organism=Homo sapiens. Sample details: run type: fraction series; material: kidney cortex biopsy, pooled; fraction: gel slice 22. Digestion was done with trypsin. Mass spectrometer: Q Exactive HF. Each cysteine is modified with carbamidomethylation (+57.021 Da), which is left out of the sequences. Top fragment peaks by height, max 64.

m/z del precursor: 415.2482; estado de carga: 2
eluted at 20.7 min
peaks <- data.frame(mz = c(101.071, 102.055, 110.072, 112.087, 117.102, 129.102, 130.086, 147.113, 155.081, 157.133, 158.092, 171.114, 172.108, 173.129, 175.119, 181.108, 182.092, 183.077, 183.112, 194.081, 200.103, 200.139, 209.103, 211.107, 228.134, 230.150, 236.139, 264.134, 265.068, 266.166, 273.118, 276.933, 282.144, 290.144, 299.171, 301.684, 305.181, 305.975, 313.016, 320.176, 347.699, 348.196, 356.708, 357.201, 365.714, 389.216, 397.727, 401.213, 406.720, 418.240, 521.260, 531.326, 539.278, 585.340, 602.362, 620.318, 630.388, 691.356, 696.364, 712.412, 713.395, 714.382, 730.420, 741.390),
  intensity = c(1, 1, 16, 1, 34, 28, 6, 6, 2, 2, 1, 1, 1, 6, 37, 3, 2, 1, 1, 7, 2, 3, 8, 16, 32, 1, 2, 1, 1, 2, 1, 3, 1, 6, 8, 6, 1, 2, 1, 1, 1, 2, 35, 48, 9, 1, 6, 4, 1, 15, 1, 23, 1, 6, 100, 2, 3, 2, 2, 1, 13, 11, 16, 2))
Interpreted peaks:
y1: 175.119
y2: 290.144
y3: 418.240
y4: 531.326
y4 2+: 266.166
y5: 602.362
y5 2+: 301.684
y6: 730.420
y6 2+: 365.714
b2: 228.134
b3: 299.171
y1-NH3: 158.092
y2-NH3: 273.118
y3-NH3: 401.213
y5-NH3: 585.340
y6-H2O: 712.412
y6-NH3: 713.395
y6-H2O 2+: 356.708
y6-NH3 2+: 357.201
b2-NH3: 211.107
b3-NH3: 282.144
a2: 200.139
int QA-CO: 172.108
int QA: 200.103
immonium Q: 101.071
immonium R-NH3: 112.087
Putative peptide: VQALKDR (99%)
Modified residues: none
Precursor mass error: +0.1 ppm
Protein: U6 snRNA-associated Sm-like protein LSm1 (LSM1, O15116)
Organism: Homo sapiens
Stretches of unproven order: none